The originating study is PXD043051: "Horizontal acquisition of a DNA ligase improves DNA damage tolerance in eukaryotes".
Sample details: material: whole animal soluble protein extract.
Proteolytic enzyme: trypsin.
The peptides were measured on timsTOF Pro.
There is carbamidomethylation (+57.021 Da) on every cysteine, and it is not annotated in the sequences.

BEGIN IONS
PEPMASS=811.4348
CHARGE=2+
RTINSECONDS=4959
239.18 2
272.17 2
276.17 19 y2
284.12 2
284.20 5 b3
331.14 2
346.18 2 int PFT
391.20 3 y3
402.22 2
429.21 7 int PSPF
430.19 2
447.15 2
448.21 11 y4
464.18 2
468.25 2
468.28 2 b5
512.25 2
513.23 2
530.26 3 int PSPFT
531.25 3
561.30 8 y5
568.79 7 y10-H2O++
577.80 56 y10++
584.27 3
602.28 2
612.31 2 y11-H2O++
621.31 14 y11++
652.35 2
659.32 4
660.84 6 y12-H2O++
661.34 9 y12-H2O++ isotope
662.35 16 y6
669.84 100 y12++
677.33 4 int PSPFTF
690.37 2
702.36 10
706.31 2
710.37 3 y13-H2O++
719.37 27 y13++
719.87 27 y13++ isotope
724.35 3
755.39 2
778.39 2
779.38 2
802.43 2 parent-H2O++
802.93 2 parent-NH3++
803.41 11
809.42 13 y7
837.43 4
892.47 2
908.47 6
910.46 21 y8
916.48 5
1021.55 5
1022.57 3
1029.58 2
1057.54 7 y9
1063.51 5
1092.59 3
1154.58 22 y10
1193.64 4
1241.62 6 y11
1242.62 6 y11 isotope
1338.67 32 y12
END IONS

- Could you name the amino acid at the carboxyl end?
  That is arginine (R).

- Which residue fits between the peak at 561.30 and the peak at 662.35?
  With a residue mass of 101.05, threonine (T) matches the gap of 101.05.

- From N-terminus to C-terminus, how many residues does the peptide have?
  It contains 15 residues.

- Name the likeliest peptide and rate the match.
  IAVPSPFTFTIGDTR
Confidence: confident, 99%
Looks chimeric with: DSVQTALALDDSLFK/2 at m/z 811.92, with b6 602.28, y6 724.35, y7 837.43, y8 908.47, y9 1021.55, y10 1092.59, y11 1193.64